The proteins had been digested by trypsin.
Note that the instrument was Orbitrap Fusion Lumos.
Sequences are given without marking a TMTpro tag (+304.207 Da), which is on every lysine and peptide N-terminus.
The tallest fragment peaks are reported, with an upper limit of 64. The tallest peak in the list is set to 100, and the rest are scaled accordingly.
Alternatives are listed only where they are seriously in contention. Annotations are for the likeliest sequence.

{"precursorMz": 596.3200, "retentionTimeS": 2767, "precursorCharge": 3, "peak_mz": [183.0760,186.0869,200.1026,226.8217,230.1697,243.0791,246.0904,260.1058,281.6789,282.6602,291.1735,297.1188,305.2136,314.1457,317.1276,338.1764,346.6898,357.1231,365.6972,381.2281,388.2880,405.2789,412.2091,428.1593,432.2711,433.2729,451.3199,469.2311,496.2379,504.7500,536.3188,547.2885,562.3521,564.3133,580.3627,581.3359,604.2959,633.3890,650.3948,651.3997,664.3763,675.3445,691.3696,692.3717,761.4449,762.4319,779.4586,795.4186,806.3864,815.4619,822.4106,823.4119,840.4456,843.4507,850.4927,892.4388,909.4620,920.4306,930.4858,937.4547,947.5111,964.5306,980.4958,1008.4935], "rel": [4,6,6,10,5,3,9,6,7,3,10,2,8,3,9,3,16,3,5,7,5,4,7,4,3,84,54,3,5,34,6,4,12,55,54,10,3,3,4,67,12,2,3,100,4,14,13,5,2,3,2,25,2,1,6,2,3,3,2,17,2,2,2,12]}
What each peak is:
ion	m/z
y1 +K	451.3199
y2 +E	580.3627
y3 +A	651.3997
y4 +Q	779.4586
y5 +A	850.4927
y6 +N	964.5306
b1 +Q	433.2729
b2 +M	564.3133
b3 +Q	692.3717
b4 +M	823.4119
b5 +N	937.4547
b6 +A	1008.4935
y2-H2O	562.3521
y2-H2O 2+	281.6789
y3-H2O	633.3890
y4-H2O	761.4449
y4-NH3	762.4319
y4-H2O 2+	381.2281
y6-NH3	947.5111
b2-NH3	547.2885
b3-NH3	675.3445
b4-NH3	806.3864
b5-NH3	920.4306
a1	405.2789
a2	536.3188
a3	664.3763
a4	795.4186
a5	909.4620
a6	980.4958
internal-NA	186.0869
internal-AQ	200.1026
internal-MN	246.0904
internal-MQ	260.1058
internal-NAQ	314.1457
internal-MNA	317.1276
tag ion	305.2136
Top candidate: QMQMNAQAEK, 0.99
Modified residues: only the fixed ones
Precursor mass error: +1.1 ppm
Bond coverage: 9 of 9
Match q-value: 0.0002
Measured neutral mass: 1785.938 Da